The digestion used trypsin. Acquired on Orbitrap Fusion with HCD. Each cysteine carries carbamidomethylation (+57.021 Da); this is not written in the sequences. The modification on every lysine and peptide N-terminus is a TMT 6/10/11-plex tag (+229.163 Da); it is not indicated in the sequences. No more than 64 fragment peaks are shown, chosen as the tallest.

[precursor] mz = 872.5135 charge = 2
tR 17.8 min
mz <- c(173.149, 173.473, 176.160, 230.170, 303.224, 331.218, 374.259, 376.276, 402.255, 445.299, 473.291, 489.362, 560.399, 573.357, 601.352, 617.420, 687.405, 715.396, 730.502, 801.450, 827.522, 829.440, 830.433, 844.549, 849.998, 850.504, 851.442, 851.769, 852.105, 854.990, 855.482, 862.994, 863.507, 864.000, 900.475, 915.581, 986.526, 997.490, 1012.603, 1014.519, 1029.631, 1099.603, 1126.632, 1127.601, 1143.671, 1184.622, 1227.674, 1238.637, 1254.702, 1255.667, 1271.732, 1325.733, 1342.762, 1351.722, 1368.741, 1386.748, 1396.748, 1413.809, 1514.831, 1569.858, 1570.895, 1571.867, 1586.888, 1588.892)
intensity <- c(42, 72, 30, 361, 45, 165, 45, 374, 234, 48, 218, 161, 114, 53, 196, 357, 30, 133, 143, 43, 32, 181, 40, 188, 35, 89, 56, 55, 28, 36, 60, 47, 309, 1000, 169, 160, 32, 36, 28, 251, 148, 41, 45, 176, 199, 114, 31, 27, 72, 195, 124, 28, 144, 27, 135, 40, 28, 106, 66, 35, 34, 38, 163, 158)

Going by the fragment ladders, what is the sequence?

The neutral mass is 1743.012 Da for the 2+ precursor at m/z 872.5135.

With water plus a proton (19.018) as the starting point, the y ladder from the C-terminus reads:
y1 376.276: +357.258 = K(+229.16)
y2 489.362: +113.086 = L/I
y3 560.399: +71.037 = A
y4 617.420: +57.021 = G
y5 730.502: +113.082 = L/I
y6 844.549: +114.047 = N
y7 915.581: +71.032 = A
y8 1029.631: +114.050 = N
y9 1143.671: +114.040 = N
y10 1271.732: +128.061 = Q
y11 1342.762: +71.030 = A
y12 1413.809: +71.047 = A
From the end of the y ladder to the whole peptide (MH+): 330.21 = T with the terminal +229.16

The b ladder begins at 1.007 (a proton) and is read from the N-terminus:
b1 331.218: +330.211 = T with the terminal +229.16
b2 402.255: +71.037 = A
b3 473.291: +71.036 = A
b4 601.352: +128.061 = Q
b5 715.396: +114.044 = N
b6 829.440: +114.044 = N
b7 900.475: +71.035 = A
b8 1014.519: +114.044 = N
b9 1127.601: +113.082 = L/I
b10 1184.622: +57.021 = G
b11 1255.667: +71.045 = A
b12 1368.741: +113.074 = L/I
Delta (MH+ - H2O - last b): 357.27 = K(+229.16)

The peptide in the match is TAAQNNANLGALK, at 1743.004 Da by calculation. Note that the steps do not separate L from I.

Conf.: 0.99
Peak assignments: [(376.276, "y1"), (489.362, "y2"), (560.399, "y3"), (617.420, "y4"), (730.502, "y5"), (844.549, "y6"), (915.581, "y7"), (1029.631, "y8"), (1143.671, "y9"), (1271.732, "y10"), (1342.762, "y11"), (1413.809, "y12"), (331.218, "b1"), (402.255, "b2"), (473.291, "b3"), (601.352, "b4"), (715.396, "b5"), (829.440, "b6"), (900.475, "b7"), (1014.519, "b8"), (1127.601, "b9"), (1184.622, "b10"), (1255.667, "b11"), (1368.741, "b12"), (827.522, "y6-NH3"), (1012.603, "y8-NH3"), (1126.632, "y9-NH3"), (1254.702, "y10-NH3"), (1325.733, "y11-NH3"), (997.490, "b8-NH3"), (1238.637, "b11-NH3"), (1351.722, "b12-NH3"), (303.224, "a1"), (374.259, "a2"), (445.299, "a3"), (573.357, "a4"), (687.405, "a5"), (986.526, "a8"), (1099.603, "a9"), (1227.674, "a11"), (863.507, "precursor-H2O 2+"), (864.000, "precursor-NH3 2+"), (230.170, "whole tag")]